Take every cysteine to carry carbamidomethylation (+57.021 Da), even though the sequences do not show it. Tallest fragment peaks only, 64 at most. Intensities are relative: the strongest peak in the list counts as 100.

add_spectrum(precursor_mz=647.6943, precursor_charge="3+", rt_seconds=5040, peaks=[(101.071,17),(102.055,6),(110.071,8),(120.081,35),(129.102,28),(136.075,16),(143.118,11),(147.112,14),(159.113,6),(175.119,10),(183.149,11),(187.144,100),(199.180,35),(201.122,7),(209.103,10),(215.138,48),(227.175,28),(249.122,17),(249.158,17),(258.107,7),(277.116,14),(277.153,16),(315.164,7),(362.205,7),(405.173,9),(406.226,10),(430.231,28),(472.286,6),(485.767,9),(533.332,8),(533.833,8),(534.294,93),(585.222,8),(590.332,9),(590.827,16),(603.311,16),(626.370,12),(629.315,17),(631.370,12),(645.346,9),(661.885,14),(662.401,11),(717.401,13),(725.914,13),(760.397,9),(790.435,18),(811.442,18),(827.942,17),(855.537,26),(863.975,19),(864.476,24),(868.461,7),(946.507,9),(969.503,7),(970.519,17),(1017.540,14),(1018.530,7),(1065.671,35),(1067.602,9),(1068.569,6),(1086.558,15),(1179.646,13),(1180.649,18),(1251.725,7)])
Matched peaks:
y1 +K: 147.112
y5: 533.332
y8 +PKP: 855.537
y10 +PL: 1065.671
y12 +GE: 1251.725
y12^2+: 626.370
y13^2+ +A: 661.885
y14^2+ +Q: 725.914
y15^2+ +E: 790.435
y16^2+ +F: 863.975
b2 +TL: 215.138
b3 +F: 362.205
b10: 1086.558
y1-H2O: 129.102
y14-NH3^2+: 717.401
a2: 187.144
int(AGE): 258.107
int(FEQ): 405.173
Q immonium: 101.071
E immonium: 102.055
F immonium: 120.081
y16^2+ 13C: 864.476
First choice: TLFEQAGEPLPKPTATLK 99%
Formula: C89H145N21O27; Error: -0.4 ppm; Cleavages seen: 9 of 17

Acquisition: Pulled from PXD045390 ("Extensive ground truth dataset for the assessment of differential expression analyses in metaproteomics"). Digested with trypsin. The fragmentation method was HCD, and the measurements were made on Orbitrap Exploris 480.